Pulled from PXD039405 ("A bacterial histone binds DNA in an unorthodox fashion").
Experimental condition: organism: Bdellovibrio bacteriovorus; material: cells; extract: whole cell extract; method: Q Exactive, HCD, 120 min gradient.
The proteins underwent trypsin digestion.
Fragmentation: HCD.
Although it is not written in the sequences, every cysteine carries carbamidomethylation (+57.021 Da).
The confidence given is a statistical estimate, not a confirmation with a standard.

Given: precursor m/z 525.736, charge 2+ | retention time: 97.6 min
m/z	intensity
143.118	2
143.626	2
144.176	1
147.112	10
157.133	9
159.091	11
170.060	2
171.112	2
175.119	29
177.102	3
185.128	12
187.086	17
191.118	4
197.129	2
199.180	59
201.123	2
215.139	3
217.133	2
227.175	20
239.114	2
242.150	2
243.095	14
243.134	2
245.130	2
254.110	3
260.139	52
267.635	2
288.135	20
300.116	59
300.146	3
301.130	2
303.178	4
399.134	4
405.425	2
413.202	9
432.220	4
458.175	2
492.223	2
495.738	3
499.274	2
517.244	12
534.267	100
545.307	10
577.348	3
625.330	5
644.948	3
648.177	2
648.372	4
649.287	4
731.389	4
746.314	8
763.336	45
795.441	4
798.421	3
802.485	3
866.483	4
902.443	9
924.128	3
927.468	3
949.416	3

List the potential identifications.
TWNDPFDR
Estimated confidence: 99%

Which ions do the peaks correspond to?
{"immonium W": 159.091, "y1": 175.119, "int(PF-CO)": 217.133, "int(PF)": 245.130, "a2": 260.139, "y4++": 267.635, "b2": 288.135, "int(WN)": 301.130, "y4-NH3": 517.244, "y4": 534.267, "y6-NH3": 746.314, "y6": 763.336, "y7": 949.416}
Looks chimeric with: FGNWLEGAR, 2+, precursor 525.26. Ions: y3 303.178, y4 432.220, y5 545.307, y8 902.443